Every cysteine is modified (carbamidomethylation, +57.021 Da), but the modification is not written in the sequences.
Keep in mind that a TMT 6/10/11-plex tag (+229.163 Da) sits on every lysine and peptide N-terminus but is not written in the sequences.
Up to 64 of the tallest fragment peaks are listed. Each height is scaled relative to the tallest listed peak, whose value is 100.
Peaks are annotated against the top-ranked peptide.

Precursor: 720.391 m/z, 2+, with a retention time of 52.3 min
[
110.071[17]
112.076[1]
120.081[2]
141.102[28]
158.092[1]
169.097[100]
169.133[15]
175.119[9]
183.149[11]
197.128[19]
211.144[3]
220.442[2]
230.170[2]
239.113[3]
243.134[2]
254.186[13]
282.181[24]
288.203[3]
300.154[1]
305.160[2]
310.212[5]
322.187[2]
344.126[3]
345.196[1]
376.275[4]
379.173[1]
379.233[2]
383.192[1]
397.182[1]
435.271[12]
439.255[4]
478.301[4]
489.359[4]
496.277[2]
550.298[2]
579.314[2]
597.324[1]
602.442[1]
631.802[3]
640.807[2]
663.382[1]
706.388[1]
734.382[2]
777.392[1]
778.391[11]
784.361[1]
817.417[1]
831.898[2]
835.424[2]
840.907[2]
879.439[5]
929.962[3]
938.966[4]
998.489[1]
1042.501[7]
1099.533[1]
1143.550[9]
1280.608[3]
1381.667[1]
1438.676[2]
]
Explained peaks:
ion	m/z
imm. F	120.081
y1-NH3	158.092
y1	175.119
cleaved tag	230.170
y2	288.203
b1	345.196
y5	663.382
b5	777.392
y7-H2O	817.417
y7	835.424
Candidate: N(+0.98)IFGDFVEIR
Est. probability: 70%
Observed mass: 1438.767 Da

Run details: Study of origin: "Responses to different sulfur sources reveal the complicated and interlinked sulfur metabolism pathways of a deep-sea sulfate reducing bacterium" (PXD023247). Source species: Oceanidesulfovibrio marinus. Recorded for this sample: run type: fraction series; strain: CS1; material: cells. For digestion, trypsin was used. Spectra were recorded on Q Exactive Plus using HCD fragmentation.